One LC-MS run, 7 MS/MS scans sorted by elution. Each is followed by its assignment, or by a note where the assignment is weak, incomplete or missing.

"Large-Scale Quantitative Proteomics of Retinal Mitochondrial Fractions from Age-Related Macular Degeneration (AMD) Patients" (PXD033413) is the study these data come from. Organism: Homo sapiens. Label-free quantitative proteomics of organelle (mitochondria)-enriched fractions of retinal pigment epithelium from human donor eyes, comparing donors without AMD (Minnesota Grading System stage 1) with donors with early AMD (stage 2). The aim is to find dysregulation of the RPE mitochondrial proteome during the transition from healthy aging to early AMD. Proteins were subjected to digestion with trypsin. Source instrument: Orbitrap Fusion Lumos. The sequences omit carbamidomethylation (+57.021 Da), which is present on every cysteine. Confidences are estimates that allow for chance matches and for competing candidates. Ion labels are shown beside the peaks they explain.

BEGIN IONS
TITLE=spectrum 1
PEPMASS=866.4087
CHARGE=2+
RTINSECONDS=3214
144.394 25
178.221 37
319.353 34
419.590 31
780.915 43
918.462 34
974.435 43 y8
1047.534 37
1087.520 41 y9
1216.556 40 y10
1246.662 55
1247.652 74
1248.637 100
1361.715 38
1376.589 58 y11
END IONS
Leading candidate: KNLCEININ(deam)DNMPR 35%; or KNLCEININDN(deam)MPR 30%; or KNLCEIN(deam)INDNMPR 15%

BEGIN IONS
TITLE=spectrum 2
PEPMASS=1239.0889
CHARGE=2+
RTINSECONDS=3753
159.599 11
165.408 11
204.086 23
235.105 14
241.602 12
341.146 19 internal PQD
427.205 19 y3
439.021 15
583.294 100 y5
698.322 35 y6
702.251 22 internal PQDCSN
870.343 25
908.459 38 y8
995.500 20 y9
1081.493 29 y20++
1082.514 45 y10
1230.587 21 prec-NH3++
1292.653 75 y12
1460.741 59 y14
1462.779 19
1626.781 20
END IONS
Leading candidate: TTLPQDCSNPAPLSSPLN(deam)GVHDR 90%
Formula: C103H165N31O38S; Matched intensity: 76%

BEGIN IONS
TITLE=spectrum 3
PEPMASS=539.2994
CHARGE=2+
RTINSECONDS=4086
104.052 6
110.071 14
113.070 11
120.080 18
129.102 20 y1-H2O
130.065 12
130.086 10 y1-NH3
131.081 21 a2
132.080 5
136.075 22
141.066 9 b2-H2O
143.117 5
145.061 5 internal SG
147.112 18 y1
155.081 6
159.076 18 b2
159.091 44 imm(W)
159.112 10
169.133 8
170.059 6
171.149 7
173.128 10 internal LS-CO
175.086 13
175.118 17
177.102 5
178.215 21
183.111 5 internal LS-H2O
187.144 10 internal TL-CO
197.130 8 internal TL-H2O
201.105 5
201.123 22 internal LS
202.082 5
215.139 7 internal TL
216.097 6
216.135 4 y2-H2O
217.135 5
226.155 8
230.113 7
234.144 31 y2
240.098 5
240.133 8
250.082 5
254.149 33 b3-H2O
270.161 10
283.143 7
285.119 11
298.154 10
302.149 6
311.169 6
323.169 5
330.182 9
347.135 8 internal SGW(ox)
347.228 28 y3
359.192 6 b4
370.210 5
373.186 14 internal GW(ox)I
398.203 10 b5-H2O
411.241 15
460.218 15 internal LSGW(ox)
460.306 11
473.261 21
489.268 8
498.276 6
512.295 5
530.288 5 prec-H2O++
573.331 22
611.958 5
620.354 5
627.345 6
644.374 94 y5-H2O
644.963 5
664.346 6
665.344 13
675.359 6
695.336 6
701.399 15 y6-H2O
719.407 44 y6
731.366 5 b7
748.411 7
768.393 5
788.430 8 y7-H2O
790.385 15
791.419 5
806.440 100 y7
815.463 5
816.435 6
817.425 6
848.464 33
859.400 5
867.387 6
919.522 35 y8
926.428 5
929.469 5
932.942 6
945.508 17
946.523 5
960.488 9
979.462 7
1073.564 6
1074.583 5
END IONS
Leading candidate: GTLSGW(ox)ILSK 75%

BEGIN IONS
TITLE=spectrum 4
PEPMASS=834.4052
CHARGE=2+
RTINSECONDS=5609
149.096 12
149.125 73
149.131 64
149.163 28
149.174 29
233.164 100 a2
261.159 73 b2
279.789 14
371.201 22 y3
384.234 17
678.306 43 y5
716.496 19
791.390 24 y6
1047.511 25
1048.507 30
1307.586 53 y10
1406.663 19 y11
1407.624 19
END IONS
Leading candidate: LFVSENWICFHSK via the M+1 peak 90%
Formula: C78H111N19O20S; Matched intensity: 50%

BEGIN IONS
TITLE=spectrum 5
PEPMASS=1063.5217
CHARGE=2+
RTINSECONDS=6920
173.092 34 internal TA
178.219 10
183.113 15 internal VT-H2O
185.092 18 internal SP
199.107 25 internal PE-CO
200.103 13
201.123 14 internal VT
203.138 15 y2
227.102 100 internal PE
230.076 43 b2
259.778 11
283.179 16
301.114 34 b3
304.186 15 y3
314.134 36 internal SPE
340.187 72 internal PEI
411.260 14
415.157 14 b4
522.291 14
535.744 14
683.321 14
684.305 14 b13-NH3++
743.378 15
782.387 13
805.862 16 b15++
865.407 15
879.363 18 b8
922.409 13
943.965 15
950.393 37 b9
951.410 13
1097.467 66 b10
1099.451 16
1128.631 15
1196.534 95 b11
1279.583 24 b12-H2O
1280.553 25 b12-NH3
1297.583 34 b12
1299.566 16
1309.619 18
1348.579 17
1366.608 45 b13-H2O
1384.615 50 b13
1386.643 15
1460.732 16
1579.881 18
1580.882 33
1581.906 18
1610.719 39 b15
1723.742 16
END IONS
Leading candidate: NDANPETHAFVTSPEIVTAL 99%
Formula: C93H144N24O33; Matched intensity: 70%

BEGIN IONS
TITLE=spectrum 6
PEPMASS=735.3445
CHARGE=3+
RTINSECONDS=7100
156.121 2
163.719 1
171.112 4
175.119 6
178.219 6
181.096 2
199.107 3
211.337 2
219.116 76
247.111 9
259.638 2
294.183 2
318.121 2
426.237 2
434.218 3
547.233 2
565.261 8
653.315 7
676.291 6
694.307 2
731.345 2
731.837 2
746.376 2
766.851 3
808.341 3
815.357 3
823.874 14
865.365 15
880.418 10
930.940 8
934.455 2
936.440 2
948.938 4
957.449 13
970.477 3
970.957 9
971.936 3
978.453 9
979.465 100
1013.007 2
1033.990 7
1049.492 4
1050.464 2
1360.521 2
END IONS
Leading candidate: no confident match

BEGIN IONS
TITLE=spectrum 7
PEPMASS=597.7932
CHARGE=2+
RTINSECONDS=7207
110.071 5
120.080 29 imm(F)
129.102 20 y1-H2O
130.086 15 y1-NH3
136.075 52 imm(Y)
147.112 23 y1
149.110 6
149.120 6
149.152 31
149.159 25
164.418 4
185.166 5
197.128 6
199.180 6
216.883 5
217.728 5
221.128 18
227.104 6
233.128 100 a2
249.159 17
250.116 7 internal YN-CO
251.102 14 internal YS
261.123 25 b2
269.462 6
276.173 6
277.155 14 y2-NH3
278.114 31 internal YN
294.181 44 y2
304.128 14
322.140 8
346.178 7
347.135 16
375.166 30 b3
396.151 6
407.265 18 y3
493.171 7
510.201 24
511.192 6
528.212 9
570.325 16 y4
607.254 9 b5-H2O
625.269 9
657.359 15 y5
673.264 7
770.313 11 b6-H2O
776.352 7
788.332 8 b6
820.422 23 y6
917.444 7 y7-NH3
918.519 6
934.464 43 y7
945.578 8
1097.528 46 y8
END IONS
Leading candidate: PYNYSYIFK 99%
Formula: C60H79N11O15; Matched intensity: 67%